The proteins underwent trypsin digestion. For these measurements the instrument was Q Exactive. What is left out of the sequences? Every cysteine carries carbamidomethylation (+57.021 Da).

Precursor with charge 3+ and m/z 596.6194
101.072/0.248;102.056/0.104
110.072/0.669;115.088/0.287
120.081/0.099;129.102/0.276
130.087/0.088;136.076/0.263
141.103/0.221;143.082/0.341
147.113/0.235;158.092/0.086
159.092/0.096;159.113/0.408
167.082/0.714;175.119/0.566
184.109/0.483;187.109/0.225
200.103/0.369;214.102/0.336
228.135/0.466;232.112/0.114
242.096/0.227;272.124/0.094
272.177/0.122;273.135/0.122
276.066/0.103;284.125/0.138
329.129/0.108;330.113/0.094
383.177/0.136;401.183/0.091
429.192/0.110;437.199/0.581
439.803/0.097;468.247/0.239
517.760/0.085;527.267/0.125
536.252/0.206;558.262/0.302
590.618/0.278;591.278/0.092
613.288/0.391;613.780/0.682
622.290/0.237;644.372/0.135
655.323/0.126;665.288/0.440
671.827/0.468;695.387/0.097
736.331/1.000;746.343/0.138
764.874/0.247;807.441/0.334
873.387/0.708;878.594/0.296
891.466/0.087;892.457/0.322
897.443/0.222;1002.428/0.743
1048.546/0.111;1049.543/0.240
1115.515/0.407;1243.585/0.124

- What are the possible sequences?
  1) QMSVVQIEHAETMER [99%]

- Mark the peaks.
  y1+ at 175.119, y4+ at 536.252, y5+ at 665.288, y6+ at 736.331, y7+ at 873.387, y7++ at 437.199, y8+ at 1002.428, y9+ at 1115.515, y9++ at 558.262, y10+ at 1243.585, y10++ at 622.290, y11++ at 671.827, y13++ at 764.874, y1-NH3+ at 158.092, y10-H2O++ at 613.288, y10-NH3++ at 613.780, b2-H2O+ at 242.096, b3-H2O+ at 329.129, b3-NH3+ at 330.113, b5-H2O+ at 527.267, b6-H2O+ at 655.323, b8-H2O+ at 897.443, b9-H2O++ at 517.760, a1+ at 101.072, a2+ at 232.112, precursor-H2O+++ at 590.618, int. SV-CO at 159.113, int. SV at 187.109, int. VQ at 228.135, imm E at 102.056, imm H at 110.072